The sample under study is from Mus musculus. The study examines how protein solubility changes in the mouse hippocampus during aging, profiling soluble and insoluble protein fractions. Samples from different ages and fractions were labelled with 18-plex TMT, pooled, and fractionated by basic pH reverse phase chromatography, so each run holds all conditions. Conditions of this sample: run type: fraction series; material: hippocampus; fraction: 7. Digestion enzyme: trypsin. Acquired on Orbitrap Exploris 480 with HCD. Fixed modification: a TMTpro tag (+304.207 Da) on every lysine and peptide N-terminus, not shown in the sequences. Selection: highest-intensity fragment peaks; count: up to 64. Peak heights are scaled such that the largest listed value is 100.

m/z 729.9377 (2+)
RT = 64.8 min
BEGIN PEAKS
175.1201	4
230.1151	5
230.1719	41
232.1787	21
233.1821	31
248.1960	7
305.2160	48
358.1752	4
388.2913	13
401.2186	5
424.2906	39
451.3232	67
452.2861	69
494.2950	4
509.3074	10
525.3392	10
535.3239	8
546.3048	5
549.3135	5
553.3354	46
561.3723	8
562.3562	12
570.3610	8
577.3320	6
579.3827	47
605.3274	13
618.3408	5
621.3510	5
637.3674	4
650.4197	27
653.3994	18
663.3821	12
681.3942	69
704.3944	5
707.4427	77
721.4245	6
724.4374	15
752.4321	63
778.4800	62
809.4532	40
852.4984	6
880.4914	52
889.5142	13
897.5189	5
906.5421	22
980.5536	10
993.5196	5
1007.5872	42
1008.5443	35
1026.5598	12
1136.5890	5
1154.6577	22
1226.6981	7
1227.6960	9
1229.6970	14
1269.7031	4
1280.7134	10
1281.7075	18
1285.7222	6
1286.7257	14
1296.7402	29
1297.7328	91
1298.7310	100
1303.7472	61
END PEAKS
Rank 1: FTQAGAQK - high, 99%
PTMs: only the fixed ones
Elemental formula: C53[13C]14H109N13[15N]4O18
Theoretical neutral mass: 1457.8488 Da
Matched intensity: 61%
Backbone bonds with an ion: 7 of 7
Precursor neutral mass: 1457.861 Da
Annotation:
BEGIN PEAKS
175.1201	4 unknown
230.1151	5 int. TQ
230.1719	41 unknown
232.1787	21 unknown
233.1821	31 unknown
248.1960	7 unknown
305.2160	48 whole tag
358.1752	4 int. TQAG
388.2913	13 unknown
401.2186	5 unknown
424.2906	39 a1
451.3232	67 y1
452.2861	69 b1
494.2950	4 unknown
509.3074	10 unknown
525.3392	10 a2
535.3239	8 b2-18
546.3048	5 unknown
549.3135	5 unknown
553.3354	46 b2
561.3723	8 y2-18
562.3562	12 y2-17
570.3610	8 unknown
577.3320	6 unknown
579.3827	47 y2
605.3274	13 unknown
618.3408	5 unknown
621.3510	5 unknown
637.3674	4 unknown
650.4197	27 y3
653.3994	18 a3
663.3821	12 b3-18
681.3942	69 b3
704.3944	5 unknown
707.4427	77 y4
721.4245	6 precursor-17^2+
724.4374	15 a4
752.4321	63 b4
778.4800	62 y5
809.4532	40 b5
852.4984	6 a6
880.4914	52 b6
889.5142	13 y6-17
897.5189	5 unknown
906.5421	22 y6
980.5536	10 a7
993.5196	5 unknown
1007.5872	42 y7
1008.5443	35 b7
1026.5598	12 unknown
1136.5890	5 unknown
1154.6577	22 unknown
1226.6981	7 unknown
1227.6960	9 unknown
1229.6970	14 unknown
1269.7031	4 unknown
1280.7134	10 unknown
1281.7075	18 unknown
1285.7222	6 unknown
1286.7257	14 unknown
1296.7402	29 unknown
1297.7328	91 unknown
1298.7310	100 unknown
1303.7472	61 unknown
END PEAKS